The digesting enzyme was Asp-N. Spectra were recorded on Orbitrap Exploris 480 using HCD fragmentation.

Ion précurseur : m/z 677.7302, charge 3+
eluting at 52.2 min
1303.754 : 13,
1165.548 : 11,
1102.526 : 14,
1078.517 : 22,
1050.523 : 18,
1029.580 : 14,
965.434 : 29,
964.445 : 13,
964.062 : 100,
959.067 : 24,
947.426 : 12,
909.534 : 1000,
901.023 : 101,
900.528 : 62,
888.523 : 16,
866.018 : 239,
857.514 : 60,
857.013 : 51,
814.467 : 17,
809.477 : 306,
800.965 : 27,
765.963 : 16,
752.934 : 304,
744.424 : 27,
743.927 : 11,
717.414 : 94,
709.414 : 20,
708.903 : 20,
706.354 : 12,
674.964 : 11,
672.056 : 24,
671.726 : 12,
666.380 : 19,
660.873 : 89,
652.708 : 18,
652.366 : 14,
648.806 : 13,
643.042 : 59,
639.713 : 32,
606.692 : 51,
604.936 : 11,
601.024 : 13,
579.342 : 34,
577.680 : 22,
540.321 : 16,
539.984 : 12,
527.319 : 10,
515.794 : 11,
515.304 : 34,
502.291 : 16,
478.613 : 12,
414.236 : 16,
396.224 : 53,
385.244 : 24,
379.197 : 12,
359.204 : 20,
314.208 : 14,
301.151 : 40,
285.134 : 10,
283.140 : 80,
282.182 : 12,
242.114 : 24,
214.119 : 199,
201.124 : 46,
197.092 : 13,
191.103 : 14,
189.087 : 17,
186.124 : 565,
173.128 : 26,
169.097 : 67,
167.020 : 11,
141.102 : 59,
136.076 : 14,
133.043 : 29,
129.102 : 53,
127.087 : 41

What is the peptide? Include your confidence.
NVSLLALYKEKKERPRS
Est. probability: 99%

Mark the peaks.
{"y3": 359.204, "y4": 515.304, "y8": 1029.580, "y9++": 579.342, "y10++": 660.873, "y11++": 717.414, "y12++": 752.934, "y13++": 809.477, "y14++": 866.018, "y14+++": 577.680, "y15++": 909.534, "y15+++": 606.692, "y16++": 959.067, "y16+++": 639.713, "b2": 214.119, "b3": 301.151, "b4": 414.236, "b5": 527.319, "y10-NH3++": 652.366, "y11-NH3++": 708.903, "y12-H2O++": 743.927, "y12-NH3++": 744.424, "y13-NH3++": 800.965, "y14-H2O++": 857.013, "y15-NH3++": 901.023, "b2-NH3": 197.092, "b3-H2O": 283.140, "b4-H2O": 396.224, "a2": 186.124, "prec-H2O+++": 671.726, "prec-NH3+++": 672.056, "internal SL-CO": 173.128, "internal SL": 201.124, "internal SLL": 314.208, "internal SLLA": 385.244, "Y immonium": 136.076, "y14-H2O++ M+1": 857.514}